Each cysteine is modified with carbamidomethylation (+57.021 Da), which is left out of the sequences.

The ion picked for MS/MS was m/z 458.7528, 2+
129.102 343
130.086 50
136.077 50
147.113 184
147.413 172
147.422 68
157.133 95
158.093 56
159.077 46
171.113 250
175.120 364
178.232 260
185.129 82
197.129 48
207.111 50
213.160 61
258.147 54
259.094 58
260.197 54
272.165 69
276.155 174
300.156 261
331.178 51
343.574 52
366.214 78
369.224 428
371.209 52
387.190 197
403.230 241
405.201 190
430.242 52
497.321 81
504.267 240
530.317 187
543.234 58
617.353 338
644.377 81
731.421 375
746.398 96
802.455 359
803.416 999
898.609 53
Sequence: LGEIVEEK [very strong]
Matched intensity: 51%
Bond coverage: 7 of 7
Species: Trichoplusia ni
Neutral mass: 915.491 Da
Residues the ladder does not order: none
Marked peaks: 129.102 y1-18 | 130.086 y1-17 | 147.113 y1 | 171.113 b2 | 213.160 internal IV | 258.147 y2-18 | 259.094 internal EE | 272.165 a3 | 276.155 y2 | 300.156 b3 | 387.190 y3-18 | 405.201 y3 | 504.267 y4 | 617.353 y5 | 746.398 y6 | 803.416 y7

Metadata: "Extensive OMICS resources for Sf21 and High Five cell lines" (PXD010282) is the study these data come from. The study's record names Spodoptera frugiperda and Trichoplusia ni. Conditions of this sample: strain: High Five; material: cells; extract: tryptic peptides, high pH reversed-phase prefractionated; method: MaxQuant Andromeda peak list, HCD FTMS. Peptides were generated by digestion with trypsin. These are deconvoluted peaks, so an ion of higher charge, the precursor included, can appear at its 1+ m/z.